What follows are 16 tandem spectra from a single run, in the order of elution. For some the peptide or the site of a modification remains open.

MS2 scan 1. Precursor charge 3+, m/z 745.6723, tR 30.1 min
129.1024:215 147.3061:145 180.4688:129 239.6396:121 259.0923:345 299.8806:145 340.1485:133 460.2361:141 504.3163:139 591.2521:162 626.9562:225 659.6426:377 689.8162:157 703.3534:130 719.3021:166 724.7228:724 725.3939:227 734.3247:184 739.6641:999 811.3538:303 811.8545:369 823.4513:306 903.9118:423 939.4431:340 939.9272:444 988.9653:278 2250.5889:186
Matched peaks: 460.2361 [y8++]; 811.3538 [y14++]; 903.9118 [y16++]; 988.9653 [y18++]; 659.6426 [y18+++]; 259.0923 [b2]; 340.1485 [b3-H2O]; 739.6641 [precursor-H2O+++]; 811.8545 [y14++ 13C]
Putative peptide: EEVAGKGEEEEEHAGRGHER, 90%

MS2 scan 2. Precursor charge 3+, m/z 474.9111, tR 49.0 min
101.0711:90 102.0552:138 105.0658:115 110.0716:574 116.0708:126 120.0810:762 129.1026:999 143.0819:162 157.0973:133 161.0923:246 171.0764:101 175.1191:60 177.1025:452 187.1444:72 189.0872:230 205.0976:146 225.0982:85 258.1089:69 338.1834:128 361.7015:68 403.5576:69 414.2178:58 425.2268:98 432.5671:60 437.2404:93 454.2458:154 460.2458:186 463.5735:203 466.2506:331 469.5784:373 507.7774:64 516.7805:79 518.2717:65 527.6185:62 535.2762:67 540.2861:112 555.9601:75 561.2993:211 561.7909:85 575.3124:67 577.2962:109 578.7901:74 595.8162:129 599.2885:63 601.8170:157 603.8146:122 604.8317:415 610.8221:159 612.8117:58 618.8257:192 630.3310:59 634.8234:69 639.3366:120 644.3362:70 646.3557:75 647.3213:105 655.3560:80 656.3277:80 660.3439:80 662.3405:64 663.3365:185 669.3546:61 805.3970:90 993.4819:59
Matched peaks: -
Putative peptide: no peptide assigned

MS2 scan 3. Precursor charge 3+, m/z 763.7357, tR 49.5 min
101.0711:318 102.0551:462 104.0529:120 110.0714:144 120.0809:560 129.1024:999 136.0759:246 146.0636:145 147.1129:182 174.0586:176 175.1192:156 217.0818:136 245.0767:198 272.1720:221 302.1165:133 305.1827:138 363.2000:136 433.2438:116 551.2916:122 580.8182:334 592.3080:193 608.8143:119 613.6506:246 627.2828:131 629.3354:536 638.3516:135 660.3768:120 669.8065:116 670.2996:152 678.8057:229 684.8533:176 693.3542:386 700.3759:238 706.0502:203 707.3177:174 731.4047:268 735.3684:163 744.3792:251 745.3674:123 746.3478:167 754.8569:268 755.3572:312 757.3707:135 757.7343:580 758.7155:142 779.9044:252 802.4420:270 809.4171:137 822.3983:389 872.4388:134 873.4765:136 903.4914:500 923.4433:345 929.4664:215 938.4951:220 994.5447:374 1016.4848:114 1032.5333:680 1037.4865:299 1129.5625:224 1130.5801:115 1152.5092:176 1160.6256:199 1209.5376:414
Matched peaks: 147.1129 [y1]; 305.1827 [y3]; 433.2438 [y5]; 731.4047 [y8]; 802.4420 [y9]; 903.4914 [y10]; 1032.5333 [y11]; 1160.6256 [y12]; 580.8182 [y12++]; 873.4765 [y18++]; 994.5447 [y21++]; 706.0502 [y22+++]; 174.0586 [b1]; 302.1165 [b2]; 1016.4848 [b10]; 1129.5625 [b11]; 629.3354 [b12++]; 744.3792 [b14++]; 779.9044 [b15++]; 872.4388 [b17++]; 129.1024 [y1-H2O]; 684.8533 [b13-H2O++]; 735.3684 [b14-H2O++]; 146.0636 [a1]; 757.7343 [precursor-H2O+++]; 217.0818 [int ES]; 101.0711 [Imm-Q]; 102.0551 [Imm-E]; 104.0529 [Imm-M]
Putative peptide: [+42.0106]-MQGGKKAGESIKETAANIGASAK, 99%
Probable second peptide in the scan: LGFGDNTETTQTSR, 2+, precursor 763.86. Ions: 175.1192 [y1]; 363.2000 [y3]; 592.3080 [y5]; 693.3542 [y6]; 822.3983 [y7]; 923.4433 [y8]; 1037.4865 [y9]; 1152.5092 [y10]; 1209.5376 [y11]

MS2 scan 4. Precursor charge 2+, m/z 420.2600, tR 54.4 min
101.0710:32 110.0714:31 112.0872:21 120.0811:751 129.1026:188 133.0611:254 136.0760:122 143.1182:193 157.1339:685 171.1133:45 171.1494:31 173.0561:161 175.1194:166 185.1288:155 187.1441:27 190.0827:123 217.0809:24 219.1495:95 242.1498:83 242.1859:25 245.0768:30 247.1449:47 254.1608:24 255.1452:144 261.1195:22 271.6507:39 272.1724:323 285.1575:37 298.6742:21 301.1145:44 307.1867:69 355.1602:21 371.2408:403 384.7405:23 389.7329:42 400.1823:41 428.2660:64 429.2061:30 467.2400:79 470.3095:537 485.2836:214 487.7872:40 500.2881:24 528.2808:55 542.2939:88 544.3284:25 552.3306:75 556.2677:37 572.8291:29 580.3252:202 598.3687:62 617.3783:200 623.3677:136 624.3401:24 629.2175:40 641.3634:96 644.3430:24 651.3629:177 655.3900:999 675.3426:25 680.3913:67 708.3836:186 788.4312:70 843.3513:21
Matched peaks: 175.1194 [y1]; 272.1724 [y2]; 371.2408 [y3]; 485.2836 [y4]; 598.3687 [y5]; 655.3900 [y6]; 384.7405 [y7++]; 185.1288 [b2]; 242.1498 [b3]; 254.1608 [y2-H2O]; 255.1452 [y2-NH3]; 157.1339 [a2]; 285.1575 [int GIN]; 112.0872 [Imm-R-NH3]
Putative peptide: AIGINVPR, 99%
Probable second peptide in the scan: IKQGDVFVVPR, 3+, precursor 419.92. Ions: 242.1859 [b2]; 470.3095 [y4]; 542.2939 [b5]; 617.3783 [y5]; 641.3634 [b6]; 788.4312 [b7]

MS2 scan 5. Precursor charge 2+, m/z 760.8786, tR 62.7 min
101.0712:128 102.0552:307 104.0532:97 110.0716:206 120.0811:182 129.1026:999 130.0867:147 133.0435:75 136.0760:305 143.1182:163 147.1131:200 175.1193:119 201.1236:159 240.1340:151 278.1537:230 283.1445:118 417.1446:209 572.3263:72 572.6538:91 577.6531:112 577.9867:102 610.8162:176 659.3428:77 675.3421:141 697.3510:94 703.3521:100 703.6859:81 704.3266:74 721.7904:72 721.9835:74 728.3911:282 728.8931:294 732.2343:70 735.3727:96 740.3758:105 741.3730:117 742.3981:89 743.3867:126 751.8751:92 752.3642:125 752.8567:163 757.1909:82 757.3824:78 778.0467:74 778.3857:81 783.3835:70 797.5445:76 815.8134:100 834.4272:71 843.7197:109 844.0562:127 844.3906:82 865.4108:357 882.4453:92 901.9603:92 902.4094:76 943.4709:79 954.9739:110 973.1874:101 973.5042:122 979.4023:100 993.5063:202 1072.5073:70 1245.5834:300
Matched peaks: -
Putative peptide: unknown

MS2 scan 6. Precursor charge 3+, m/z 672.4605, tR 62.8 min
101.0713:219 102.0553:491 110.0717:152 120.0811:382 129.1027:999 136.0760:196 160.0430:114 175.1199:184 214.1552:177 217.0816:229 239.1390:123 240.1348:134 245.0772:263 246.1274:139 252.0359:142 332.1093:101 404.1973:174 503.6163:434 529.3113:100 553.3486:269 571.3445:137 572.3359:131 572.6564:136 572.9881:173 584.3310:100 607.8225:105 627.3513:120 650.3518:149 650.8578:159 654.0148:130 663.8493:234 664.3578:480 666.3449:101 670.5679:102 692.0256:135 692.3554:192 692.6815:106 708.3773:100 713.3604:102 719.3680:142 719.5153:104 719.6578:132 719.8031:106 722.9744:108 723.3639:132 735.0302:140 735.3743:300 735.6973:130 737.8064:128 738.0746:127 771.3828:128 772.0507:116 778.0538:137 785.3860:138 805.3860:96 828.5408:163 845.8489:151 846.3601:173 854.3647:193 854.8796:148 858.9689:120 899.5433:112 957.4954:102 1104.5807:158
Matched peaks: -
Putative peptide: unknown

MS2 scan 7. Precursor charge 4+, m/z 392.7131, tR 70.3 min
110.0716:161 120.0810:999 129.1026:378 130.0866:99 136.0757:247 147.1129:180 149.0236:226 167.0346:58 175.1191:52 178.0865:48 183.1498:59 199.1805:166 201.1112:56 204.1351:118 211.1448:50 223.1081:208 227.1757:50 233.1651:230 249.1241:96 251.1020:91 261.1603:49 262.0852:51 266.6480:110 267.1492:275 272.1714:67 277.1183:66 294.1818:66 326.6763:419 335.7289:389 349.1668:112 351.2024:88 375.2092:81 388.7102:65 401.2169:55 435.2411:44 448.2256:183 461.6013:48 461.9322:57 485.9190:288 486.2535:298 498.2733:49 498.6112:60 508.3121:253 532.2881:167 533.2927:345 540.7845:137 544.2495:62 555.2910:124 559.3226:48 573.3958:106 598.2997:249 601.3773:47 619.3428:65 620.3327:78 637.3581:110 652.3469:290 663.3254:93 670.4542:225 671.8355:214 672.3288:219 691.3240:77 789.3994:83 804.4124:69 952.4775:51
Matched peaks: -
Putative peptide: unassigned
Some peaks fit a peptide that may have been co-isolated: ILFDKYHPGFFGK, 4+, precursor 392.96. Ions: 147.1129 [y1]; 204.1351 [y2]; 227.1757 [b2]; 351.2024 [y3]; 498.2733 [y4]; 555.2910 [y5]; 652.3469 [y6]; 789.3994 [y7]

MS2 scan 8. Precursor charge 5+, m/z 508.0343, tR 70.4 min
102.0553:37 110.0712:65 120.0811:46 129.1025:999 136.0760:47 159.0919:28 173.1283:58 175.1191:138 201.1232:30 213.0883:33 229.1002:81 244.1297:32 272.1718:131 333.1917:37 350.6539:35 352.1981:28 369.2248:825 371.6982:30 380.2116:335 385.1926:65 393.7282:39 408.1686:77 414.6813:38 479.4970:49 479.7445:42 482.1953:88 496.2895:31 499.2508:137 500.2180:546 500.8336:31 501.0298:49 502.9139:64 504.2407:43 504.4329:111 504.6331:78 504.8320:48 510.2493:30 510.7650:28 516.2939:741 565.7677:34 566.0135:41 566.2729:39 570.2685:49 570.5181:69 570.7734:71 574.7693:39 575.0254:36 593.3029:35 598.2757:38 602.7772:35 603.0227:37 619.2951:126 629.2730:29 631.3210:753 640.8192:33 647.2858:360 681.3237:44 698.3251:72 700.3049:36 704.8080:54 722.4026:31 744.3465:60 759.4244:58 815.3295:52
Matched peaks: -
Putative peptide: no confident match

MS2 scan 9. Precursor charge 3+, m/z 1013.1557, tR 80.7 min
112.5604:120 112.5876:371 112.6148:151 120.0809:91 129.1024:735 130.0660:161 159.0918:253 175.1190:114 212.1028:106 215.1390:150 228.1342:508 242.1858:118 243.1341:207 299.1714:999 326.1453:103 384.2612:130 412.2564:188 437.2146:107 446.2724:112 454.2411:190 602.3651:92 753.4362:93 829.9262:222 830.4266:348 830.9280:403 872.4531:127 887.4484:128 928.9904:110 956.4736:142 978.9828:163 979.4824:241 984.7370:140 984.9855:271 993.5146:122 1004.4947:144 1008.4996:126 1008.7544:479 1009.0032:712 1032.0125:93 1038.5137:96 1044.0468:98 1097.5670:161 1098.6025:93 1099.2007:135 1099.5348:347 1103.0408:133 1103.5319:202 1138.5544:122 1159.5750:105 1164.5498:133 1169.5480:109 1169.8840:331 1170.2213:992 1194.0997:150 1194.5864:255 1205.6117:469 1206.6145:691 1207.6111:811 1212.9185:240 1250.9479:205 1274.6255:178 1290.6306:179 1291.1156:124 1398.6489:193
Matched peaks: -
Putative peptide: unassigned

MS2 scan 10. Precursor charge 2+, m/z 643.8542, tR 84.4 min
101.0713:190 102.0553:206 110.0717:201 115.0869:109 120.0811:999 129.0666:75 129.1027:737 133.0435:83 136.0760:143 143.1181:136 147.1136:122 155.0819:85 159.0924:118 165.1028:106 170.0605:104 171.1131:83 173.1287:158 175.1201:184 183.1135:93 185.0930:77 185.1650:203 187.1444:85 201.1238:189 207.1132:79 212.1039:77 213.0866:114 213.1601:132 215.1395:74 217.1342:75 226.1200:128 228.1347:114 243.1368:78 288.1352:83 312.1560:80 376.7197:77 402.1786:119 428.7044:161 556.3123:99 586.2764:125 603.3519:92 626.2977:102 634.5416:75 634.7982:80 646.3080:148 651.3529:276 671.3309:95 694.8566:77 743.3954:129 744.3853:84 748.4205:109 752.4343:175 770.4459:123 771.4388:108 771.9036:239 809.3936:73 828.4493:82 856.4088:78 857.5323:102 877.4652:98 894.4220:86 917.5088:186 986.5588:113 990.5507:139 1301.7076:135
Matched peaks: -
Putative peptide: no confident match

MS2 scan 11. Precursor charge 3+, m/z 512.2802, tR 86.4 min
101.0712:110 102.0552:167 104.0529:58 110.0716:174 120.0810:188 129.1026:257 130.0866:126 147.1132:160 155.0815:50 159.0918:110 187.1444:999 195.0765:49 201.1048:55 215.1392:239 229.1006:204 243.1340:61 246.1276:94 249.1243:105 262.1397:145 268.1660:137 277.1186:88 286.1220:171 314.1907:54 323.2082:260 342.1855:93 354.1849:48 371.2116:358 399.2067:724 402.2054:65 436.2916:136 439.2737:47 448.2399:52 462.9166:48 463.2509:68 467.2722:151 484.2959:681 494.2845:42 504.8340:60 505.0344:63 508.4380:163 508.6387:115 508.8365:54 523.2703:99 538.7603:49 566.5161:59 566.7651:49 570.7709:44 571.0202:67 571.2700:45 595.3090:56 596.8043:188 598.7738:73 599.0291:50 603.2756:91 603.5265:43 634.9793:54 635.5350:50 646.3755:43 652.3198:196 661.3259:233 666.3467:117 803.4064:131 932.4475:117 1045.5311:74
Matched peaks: -
Putative peptide: unknown

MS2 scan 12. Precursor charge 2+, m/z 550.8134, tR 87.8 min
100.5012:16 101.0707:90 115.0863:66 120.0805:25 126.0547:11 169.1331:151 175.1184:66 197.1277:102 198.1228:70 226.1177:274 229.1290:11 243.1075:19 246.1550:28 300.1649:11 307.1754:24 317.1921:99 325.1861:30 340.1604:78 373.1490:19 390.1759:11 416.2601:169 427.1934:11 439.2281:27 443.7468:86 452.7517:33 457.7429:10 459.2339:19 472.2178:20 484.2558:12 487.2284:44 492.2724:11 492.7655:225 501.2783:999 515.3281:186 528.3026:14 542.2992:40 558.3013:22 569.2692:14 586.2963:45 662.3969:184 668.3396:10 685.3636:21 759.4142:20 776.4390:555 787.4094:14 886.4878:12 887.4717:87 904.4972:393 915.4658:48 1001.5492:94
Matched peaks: -
Putative peptide: no peptide assigned

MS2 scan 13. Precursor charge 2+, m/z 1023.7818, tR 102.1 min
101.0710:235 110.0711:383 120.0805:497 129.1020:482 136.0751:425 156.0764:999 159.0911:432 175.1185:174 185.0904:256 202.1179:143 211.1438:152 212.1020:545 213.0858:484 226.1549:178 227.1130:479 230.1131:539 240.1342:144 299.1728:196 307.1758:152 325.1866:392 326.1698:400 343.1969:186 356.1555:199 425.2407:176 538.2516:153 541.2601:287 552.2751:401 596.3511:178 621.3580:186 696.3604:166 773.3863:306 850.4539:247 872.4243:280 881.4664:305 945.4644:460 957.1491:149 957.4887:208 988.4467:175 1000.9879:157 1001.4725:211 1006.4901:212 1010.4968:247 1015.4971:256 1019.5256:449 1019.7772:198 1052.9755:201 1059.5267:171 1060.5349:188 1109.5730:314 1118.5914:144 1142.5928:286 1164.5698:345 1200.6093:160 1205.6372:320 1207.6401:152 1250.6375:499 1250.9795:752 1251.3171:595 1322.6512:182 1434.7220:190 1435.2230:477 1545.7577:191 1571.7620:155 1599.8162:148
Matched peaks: -
Putative peptide: unidentified

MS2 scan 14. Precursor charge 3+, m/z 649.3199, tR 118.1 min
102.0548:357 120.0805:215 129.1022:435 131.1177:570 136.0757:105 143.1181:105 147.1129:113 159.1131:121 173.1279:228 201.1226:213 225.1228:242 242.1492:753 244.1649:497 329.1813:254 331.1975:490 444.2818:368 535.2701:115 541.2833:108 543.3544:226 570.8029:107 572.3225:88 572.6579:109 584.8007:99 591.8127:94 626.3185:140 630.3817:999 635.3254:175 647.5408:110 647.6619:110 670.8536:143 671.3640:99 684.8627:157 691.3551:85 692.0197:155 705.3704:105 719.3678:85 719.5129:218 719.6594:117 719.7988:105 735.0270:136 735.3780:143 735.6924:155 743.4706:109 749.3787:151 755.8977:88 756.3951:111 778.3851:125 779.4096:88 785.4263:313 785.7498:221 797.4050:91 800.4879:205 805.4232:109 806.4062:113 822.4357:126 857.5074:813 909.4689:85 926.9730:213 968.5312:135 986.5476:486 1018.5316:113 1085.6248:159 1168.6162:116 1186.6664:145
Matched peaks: -
Putative peptide: none found
Some peaks fit a peptide that may have been co-isolated: LQSPDDERKQIVTVEGGLSVISPK, 4+, precursor 649.60. Ions: 147.1129 [y1]; 242.1492 [b2]; 244.1649 [y2]; 329.1813 [b3]; 331.1975 [y3]; 444.2818 [y4]; 630.3817 [y6]; 743.4706 [y7]; 800.4879 [y8]; 857.5074 [y9]; 986.5476 [y10]; 1085.6248 [y11]; 1186.6664 [y12]

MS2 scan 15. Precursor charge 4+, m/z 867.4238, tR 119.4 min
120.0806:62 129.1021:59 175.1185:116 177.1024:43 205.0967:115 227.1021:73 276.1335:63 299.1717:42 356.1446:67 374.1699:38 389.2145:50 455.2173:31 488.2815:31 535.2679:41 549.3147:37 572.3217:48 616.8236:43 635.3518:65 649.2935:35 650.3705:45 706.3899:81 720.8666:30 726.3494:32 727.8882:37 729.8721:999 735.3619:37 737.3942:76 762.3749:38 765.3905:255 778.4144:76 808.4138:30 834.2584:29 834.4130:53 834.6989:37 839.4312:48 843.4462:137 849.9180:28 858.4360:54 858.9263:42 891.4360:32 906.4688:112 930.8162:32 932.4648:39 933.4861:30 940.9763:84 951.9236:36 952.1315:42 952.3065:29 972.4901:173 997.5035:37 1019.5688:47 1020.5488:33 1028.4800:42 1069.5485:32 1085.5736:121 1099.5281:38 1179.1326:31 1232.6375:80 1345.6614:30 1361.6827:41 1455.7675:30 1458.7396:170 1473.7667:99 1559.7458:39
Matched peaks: -
Putative peptide: no confident match

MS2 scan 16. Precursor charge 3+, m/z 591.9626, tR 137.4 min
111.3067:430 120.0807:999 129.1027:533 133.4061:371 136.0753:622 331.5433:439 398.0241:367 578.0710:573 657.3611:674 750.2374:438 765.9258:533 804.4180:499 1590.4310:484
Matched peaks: 804.4180 [y6]; 120.0807 [Imm-F]; 136.0753 [Imm-Y]
Putative peptide: KEDYISSFREEKSR, 60%; else something unlisted, 40%

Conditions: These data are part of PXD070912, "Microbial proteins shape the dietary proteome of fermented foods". Metaproteomic survey of 17 fermented foods, each analysed in triplicate, to measure how much microbial protein contributes to the food proteome. This subset holds three tempeh runs. Sample details: material: tempeh; extract: SDS lysate, S-Trap tryptic peptides. Proteins were digested with trypsin. Instrument: Orbitrap Exploris 480, HCD.